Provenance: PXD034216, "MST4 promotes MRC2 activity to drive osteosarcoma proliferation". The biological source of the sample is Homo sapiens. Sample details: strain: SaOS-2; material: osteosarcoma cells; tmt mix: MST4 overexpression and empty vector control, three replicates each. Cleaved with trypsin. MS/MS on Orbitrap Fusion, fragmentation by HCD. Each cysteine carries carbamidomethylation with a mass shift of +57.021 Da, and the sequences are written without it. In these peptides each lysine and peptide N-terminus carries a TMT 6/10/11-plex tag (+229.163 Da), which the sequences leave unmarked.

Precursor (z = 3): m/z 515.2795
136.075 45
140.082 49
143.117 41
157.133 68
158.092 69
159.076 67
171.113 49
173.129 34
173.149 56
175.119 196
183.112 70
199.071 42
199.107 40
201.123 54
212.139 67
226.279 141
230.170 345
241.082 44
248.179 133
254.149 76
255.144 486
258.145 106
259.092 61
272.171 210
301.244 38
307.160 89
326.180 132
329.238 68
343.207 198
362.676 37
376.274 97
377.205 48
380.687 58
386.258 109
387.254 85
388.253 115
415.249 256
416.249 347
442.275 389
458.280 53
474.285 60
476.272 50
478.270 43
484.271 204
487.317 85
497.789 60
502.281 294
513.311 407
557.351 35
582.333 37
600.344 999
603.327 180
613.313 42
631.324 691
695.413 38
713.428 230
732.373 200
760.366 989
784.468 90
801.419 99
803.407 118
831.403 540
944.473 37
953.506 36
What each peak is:
175.119  y(1)
272.171  y(2)
343.207  y(3)
442.275  y(4)
513.311  y(5)
600.344  y(6)
713.428  y(7)
784.468  y(8)
415.249  b(3)
502.281  b(4)
631.324  b(5)
760.366  b(6)
831.403  b(7)
158.092  y(1)-NH3
255.144  y(2)-NH3
326.180  y(3)-NH3
582.333  y(6)-H2O
695.413  y(7)-H2O
484.271  b(4)-H2O
613.313  b(5)-H2O
387.254  a(3)
474.285  a(4)
603.327  a(5)
732.373  a(6)
803.407  a(7)
143.117  internal AV-CO
159.076  internal AS
171.113  internal AV
173.129  internal LS-CO
183.112  internal LS-H2O
201.123  internal LS
241.082  internal EE-H2O
258.145  internal SAV
259.092  internal EE
230.170  tag ion
Best match: GGASEEALSAVAPR
Confidence: 0.99
Close rivals: none
PTMs: only the fixed ones | Elemental formula: C62[13C]4H111N18[15N]O23 | Calculated monoisotopic mass: 1542.8205 Da | Precursor error: -2.5 ppm | Bond coverage: 11 of 13 | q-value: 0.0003 | Protein: Synaptojanin-2 (SYNJ2, O15056) | Residues: 1188-1201 | Protein's organism: Homo sapiens | Order not shown by the fragments: G1-A3